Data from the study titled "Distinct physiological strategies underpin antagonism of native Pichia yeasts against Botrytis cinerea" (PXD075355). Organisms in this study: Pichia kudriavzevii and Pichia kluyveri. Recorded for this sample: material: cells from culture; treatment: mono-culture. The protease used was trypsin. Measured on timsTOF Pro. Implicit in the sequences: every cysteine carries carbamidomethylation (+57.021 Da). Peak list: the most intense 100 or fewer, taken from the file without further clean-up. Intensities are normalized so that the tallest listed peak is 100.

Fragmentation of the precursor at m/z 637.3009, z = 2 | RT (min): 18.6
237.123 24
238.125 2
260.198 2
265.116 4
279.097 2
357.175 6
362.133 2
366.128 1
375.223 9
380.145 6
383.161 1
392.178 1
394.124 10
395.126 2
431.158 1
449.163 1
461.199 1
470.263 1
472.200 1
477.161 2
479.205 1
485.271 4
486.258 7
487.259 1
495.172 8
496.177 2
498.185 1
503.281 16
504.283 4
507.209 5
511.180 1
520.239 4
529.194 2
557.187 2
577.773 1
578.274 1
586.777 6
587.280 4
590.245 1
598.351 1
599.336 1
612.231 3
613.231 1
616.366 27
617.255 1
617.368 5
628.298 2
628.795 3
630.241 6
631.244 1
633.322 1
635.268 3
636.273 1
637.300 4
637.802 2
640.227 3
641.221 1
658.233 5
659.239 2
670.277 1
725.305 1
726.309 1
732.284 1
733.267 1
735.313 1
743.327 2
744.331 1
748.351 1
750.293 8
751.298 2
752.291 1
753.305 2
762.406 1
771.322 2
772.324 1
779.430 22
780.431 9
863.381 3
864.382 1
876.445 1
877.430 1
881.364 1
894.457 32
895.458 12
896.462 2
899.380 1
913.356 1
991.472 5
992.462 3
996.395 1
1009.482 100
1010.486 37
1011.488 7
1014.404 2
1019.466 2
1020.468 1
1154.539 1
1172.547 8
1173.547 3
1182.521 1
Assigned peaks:
260.198  y2
375.223  y3
503.281  y4
616.366  y5
779.430  y6
894.457  y7
1009.482  y8
1172.547  y9
586.777  y9(2+)
265.116  b2
380.145  b3
495.172  b4
658.233  b5
771.322  b6
899.380  b7
1014.404  b8
485.271  y4-18
486.258  y4-17
598.351  y5-18
599.336  y5-17
762.406  y6-17
876.445  y7-18
877.430  y7-17
991.472  y8-18
992.462  y8-17
1154.539  y9-18
577.773  y9-18(2+)
362.133  b3-18
477.161  b4-18
640.227  b5-18
753.305  b6-18
881.364  b7-18
996.395  b8-18
237.123  a2
630.241  a5
743.327  a6
628.298  parent-18(2+)
637.300  parent(2+)
279.097  internal YD
357.175  internal IQD
394.124  internal YDD
470.263  internal IQDL
507.209  internal DDYI
520.239  internal DYIQ
557.187  internal YDDY
238.125  a2+i
395.126  internal YDD+i
487.259  y4-17+i
496.177  b4+i
504.283  y4+i
578.274  y9-18(2+)+i
587.280  y9(2+)+i
617.368  y5+i
628.795  parent-18(2+)+i
631.244  a5+i
637.802  parent(2+)+i
659.239  b5+i
744.331  a6+i
772.324  b6+i
780.431  y6+i
895.458  y7+i
896.462  y7+2i
1010.486  y8+i
1011.488  y8+2i
1173.547  y9+i
Peptide candidates: {"TYDDYIQDLK": "99%"}
Modified residues: none; Molecular formula: C57H84N12O21; Calculated mass: 1272.5874 Da; Precursor mass error: -0.1 ppm; Intensity explained: 91%; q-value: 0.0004; Source protein: glucan 1,3-beta-glucosidase (DAPK24_019460, A0AAV5R418); Protein positions: 40-49; Stretches of unproven order: L9-K10